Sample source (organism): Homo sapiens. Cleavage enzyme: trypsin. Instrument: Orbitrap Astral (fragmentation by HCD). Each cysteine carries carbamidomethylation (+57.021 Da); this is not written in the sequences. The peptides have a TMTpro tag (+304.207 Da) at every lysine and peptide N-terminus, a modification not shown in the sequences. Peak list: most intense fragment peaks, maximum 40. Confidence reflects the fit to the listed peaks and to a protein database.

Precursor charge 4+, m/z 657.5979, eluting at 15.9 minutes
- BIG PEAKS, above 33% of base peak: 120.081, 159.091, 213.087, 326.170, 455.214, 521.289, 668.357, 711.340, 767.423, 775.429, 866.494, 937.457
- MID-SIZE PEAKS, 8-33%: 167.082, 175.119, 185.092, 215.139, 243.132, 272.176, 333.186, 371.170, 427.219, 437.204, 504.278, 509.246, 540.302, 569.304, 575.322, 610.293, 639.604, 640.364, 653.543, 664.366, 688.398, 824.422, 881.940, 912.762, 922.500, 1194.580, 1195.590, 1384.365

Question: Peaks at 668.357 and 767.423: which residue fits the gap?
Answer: It works out to 99.066, which fits valine (V) (residue mass 99.068).

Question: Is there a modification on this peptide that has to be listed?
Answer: No, there is none to report.

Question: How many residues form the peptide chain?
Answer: Residues: 20.

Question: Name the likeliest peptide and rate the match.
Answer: SEFVVPDLELPSWLTTGNYR
Estimated probability: 0.99

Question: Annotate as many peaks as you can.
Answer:
m/z 120.081: immonium F
m/z 159.091: immonium W
m/z 167.082: internal PS-H2O
m/z 175.119: y1
m/z 185.092: internal PS
m/z 213.087: internal PD
m/z 215.139: internal LT
m/z 243.132: internal LE
m/z 326.170: internal PDL
m/z 371.170: internal PSW
m/z 427.219: internal ELPS
m/z 455.214: internal PDLE
m/z 509.246: y4
m/z 521.289: b2
m/z 610.293: y5
m/z 640.364: a3
m/z 668.357: b3
m/z 711.340: y6
m/z 767.423: b4
m/z 824.422: y7
m/z 866.494: b5
m/z 1194.580: y10
m/z 1195.590: y10 isotope
Probably mixed in: LMDGSEIFSLLESAR, 3+, precursor 658.02. Ions: y3 333.186, b3 664.366, y6 688.398, y7 775.429, y8 922.500, b6 937.457